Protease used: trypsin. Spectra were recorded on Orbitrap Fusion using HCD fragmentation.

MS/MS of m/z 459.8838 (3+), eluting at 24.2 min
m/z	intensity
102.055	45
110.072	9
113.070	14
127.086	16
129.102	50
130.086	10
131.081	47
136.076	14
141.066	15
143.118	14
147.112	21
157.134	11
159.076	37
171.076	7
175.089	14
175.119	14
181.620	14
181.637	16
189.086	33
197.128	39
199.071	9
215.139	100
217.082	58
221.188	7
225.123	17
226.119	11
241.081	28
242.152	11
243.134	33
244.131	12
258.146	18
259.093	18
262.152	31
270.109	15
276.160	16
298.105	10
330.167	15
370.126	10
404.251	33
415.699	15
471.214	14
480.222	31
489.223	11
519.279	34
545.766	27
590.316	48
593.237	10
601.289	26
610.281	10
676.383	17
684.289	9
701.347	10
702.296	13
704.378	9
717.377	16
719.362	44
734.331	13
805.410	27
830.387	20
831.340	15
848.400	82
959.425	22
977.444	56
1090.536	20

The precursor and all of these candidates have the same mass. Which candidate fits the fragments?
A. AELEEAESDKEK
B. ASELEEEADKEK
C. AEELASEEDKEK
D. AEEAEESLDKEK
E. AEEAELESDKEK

Choose B, ASELEEEADKEK.

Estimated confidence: 0.99
Ion assignments:
102.055	imm E
129.102	y1-H2O
130.086	y1-NH3
131.081	a2
141.066	b2-H2O
147.112	y1
159.076	b2
189.086	int. SE-CO
199.071	int. SE-H2O
215.139	int. EL-CO
217.082	int. SE
225.123	int. EL-H2O
241.081	int. EE-H2O
243.134	int. EL
244.131	int. DK
258.146	y2-H2O
259.093	int. EE
270.109	b3-H2O
276.160	y2
330.167	int. SEL
404.251	y3
415.699	y7-H2O++
480.222	y8-H2O++
489.223	y8++
519.279	y4
545.766	y9++
590.316	y5
601.289	y10-H2O++
610.281	y10++
701.347	y6-H2O
719.362	y6
830.387	y7-H2O
848.400	y7
959.425	y8-H2O
977.444	y8
1090.536	y9